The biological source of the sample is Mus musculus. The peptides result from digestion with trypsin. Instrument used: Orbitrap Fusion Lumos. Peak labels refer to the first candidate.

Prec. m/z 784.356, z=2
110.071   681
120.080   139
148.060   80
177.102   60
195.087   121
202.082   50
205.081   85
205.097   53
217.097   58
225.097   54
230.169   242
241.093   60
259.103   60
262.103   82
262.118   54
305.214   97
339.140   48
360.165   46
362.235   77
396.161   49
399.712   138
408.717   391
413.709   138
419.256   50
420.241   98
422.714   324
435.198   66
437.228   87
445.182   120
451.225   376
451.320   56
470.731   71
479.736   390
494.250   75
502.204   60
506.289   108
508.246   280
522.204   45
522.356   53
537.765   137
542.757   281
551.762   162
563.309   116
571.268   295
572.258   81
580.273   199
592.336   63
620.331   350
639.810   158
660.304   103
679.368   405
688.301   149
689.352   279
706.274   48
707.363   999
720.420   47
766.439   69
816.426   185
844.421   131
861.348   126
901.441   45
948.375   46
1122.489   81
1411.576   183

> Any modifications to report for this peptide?
Yes, it has a TMTpro tag on the N-terminus.

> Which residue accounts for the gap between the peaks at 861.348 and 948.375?
The separation is 87.027, consistent with serine (S) at residue mass 87.032.

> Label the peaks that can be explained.
ion	m/z
y1 +E	148.060
y2 +G	205.081
y3 +G	262.103
y10	861.348
y11 +S	948.375
b1 +[TMTpro]-G	362.235
b2 +G	419.256
b3 +S	506.289
b4 +G	563.309
b5 +G	620.331
b6 +S	707.363
b7 +H	844.421
b8 +G	901.441
b8++	451.225
b9++ +G	479.736
b10++ +G	508.246
b11++ +S	551.762
b12++ +G	580.273
y9-H2O	706.274
b6-H2O	689.352
b9-H2O++	470.731
b11-H2O++	542.757
b12-H2O++	571.268
a5	592.336
a6	679.368
a7	816.426
internal-GF-CO	177.102
internal-HG	195.087
internal-GSG	202.082
internal-GF	205.097
internal-SH	225.097
internal-GSGG	259.103
internal-GFG	262.118
internal-GGSH	339.140
Imm-H	110.071
Imm-F	120.080
cleaved tag	305.214

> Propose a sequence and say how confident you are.
[TMTpro]-GGSGGSHGGGSGFGGE [very high, 99%]

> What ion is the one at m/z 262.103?
m/z: 262.103 | Ion: y3 | Description: the last 3 residues (GGE), charge 1+

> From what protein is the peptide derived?
Keratin, type I cytoskeletal 9 (KRT9, P35527, Homo sapiens), residues 580 to 595.

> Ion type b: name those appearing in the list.
b1, b2, b3, b4, b5, b6, b7, b8, b9, b10, b11 and b12.